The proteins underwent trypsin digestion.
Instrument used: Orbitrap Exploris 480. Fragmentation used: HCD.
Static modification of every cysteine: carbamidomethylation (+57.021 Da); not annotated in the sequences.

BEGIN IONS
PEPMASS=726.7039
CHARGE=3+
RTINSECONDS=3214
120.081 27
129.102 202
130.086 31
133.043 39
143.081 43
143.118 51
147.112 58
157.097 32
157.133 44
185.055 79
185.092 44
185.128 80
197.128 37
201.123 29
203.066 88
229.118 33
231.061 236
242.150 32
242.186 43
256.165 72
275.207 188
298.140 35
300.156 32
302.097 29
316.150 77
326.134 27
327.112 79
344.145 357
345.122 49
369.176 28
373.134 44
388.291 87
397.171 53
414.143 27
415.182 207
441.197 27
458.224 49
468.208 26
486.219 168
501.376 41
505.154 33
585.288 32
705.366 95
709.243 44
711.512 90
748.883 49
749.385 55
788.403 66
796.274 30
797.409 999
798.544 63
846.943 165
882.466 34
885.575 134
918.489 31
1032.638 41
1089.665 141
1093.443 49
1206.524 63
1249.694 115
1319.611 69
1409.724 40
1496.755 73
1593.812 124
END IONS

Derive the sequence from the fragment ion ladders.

For precursor m/z 726.7039 and charge 3+: neutral mass 2177.090 Da.

y ions in order from the C-terminus, measured from water plus a proton (19.018):
y1 147.112: +128.094 = K
y2 275.207: +128.095 = K
y3 388.291: +113.084 = L/I
y4 501.376: +113.085 = L/I
y6 711.512: +210.136 = possibly L/I + P
y7 798.544: +87.032 = S
y8 885.575: +87.031 = S
y9 1032.638: +147.063 = F
y10 1089.665: +57.027 = G
y11 1249.694: +160.029 = C(+57.02)
y12 1409.724: +160.030 = C(+57.02)
y13 1496.755: +87.031 = S
y14 1593.812: +97.057 = P
Gap between the last y ion and the whole peptide (MH+): 584.29 = a gap (residues unknown)

b ladder (N-terminus first), start = proton (1.007):
b2 231.061: +230.054 = possibly D + D
b3 344.145: +113.084 = L/I
b4 415.182: +71.037 = A
b5 486.219: +71.037 = A
b6 585.288: +99.069 = V

Combined: {230.054}LAAVPSCCGFSS{210.136}LLKK. These steps give only the mass of each gap. L stands for leucine or isoleucine, which have the same mass.

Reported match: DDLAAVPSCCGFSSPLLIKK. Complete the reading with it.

230.054 Da is DD, whose residues add up to 230.054.
210.136 Da is PL, whose residues add up to 210.137.
Its calculated mass is 2177.086 Da, and the precursor gives 2177.090.

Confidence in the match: secure
Marked peaks: 147.11 y1 +K, 275.21 y2 +K, 388.29 y3 +I, 501.38 y4 +L, 711.51 y6 +PL, 798.54 y7 +S, 885.58 y8 +S, 1032.64 y9 +F, 1089.67 y10 +G, 1249.69 y11 +C, 1409.72 y12 +C, 705.37 y12 2+, 1496.76 y13 +S, 748.88 y13 2+, 1593.81 y14 +P, 797.41 y14 2+, 846.94 y15 2+ +V, 882.47 y16 2+ +A, 231.06 b2 +DD, 344.15 b3 +L, 415.18 b4 +A, 486.22 b5 +A, 585.29 b6 +V, 129.10 y1-H2O, 130.09 y1-NH3, 788.40 y14-H2O 2+, 326.13 b3-H2O, 397.17 b4-H2O, 468.21 b5-H2O, 203.07 a2, 316.15 a3, 458.22 a5, 143.08 internal AA, 157.10 internal PS-CO, 157.13 internal LA-CO, 185.09 internal PS, 185.13 internal LA, 197.13 internal VP, 201.12 internal DL-CO, 229.12 internal DL, 242.15 internal AAV, 242.19 internal IK, 256.17 internal LAA, 300.16 internal DLA, 327.11 internal PSC-H2O, 345.12 internal PSC, 505.15 internal PSCC, 709.24 internal PSCCGF, 120.08 imm F, 133.04 imm C(cam), 749.39 y13 2+ isotope